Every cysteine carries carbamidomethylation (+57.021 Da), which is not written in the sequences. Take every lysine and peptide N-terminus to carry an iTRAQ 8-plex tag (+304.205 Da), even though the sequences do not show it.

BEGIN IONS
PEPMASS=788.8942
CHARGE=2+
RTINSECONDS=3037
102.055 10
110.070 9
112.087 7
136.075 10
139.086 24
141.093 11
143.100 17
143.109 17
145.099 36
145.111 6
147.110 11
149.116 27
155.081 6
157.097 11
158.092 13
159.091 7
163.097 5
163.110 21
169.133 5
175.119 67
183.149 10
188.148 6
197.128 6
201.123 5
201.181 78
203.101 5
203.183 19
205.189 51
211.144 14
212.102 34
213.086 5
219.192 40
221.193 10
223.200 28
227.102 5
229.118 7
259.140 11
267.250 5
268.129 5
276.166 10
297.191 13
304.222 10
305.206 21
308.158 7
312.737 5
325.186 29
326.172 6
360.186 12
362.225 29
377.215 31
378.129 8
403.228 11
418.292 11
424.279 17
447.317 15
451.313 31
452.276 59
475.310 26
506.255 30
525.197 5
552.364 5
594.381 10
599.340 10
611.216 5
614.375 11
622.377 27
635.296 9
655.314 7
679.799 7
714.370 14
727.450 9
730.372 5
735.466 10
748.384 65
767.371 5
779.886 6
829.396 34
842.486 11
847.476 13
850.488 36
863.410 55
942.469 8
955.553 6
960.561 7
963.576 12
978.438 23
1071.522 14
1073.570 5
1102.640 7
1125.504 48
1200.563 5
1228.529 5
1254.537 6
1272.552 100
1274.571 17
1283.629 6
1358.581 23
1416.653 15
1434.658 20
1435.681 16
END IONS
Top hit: FFDDLEETTR
Conf.: high
Mods: only the fixed ones
Calculated monoisotopic mass: 1575.7724 Da
Share of listed intensity explained: 33%
Cleavages seen: 9 of 9
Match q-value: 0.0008
From protein: G kinase-anchoring protein 1 (C7M84_023391, A0A3R7PE73)
Taxon: Penaeus vannamei
Measured neutral mass: 1575.774 Da
Residues whose order the peaks leave open: none
Peaks accounted for:
- 175.12: y1+ +R
- 276.17: y2+ +T
- 377.22: y3+ +T
- 506.26: y4+ +E
- 635.30: y5+ +E
- 748.38: y6+ +L
- 863.41: y7+ +D
- 978.44: y8+ +D
- 1125.50: y9+ +F
- 452.28: b1+ +F
- 599.34: b2+ +F
- 714.37: b3+ +D
- 829.40: b4+ +D
- 1071.52: b6+ +LE
- 1200.56: b7+ +E
- 158.09: y1-NH3+
- 259.14: y2-NH3+
- 360.19: y3-NH3+
- 730.37: y6-H2O+
- 1283.63: b8-H2O+
- 424.28: a1+
- 779.89: precursor-H2O++
- 378.13: int. FDD
- 102.06: E immonium
- 112.09: R-NH3 immonium

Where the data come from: Biological source: Penaeus vannamei. Recorded for this sample: material: hepatopancreas; treatment: white spot syndrome virus infection; time: 12 h post infection. Digestion was done with trypsin. Spectra were acquired on Q Exactive HF.